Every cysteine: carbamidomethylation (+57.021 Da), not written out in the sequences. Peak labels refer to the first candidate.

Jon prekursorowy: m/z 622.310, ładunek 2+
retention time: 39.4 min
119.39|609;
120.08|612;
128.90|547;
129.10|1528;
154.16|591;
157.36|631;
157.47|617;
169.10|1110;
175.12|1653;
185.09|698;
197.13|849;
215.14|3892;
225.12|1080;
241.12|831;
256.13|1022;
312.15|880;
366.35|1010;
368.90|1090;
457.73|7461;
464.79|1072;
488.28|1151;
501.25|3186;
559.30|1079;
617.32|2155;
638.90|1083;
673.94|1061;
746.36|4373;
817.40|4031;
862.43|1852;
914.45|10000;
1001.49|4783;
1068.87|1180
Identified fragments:
- 169.10: internal PA
- 175.12: y1
- 185.09: internal SP
- 215.14: a2
- 225.12: b2-18
- 256.13: internal SPA
- 312.15: b3-18
- 457.73: y8^2
- 488.28: y4
- 501.25: y9^2
- 617.32: y5
- 746.36: y6
- 817.40: y7
- 914.45: y8
- 1001.49: y9
Candidate: ELSPAEEEALR
Confidence: 0.99
Modified residues: none; Chemical formula: C52H86N14O21; Calculated monoisotopic mass: 1242.6092 Da; Intensity explained: 75%; Bond coverage: 7 of 10; Source protein: 4-hydroxy-2-oxoglutarate aldolase, mitochondrial (HOGA1, Q86XE5); Location: 308-318; Protein's organism: Homo sapiens; Neutral mass: 1242.605 Da; Residues the ladder does not order: E1-L2, E8-L10

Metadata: Sample species: Homo sapiens. Fragmentation was done with HCD.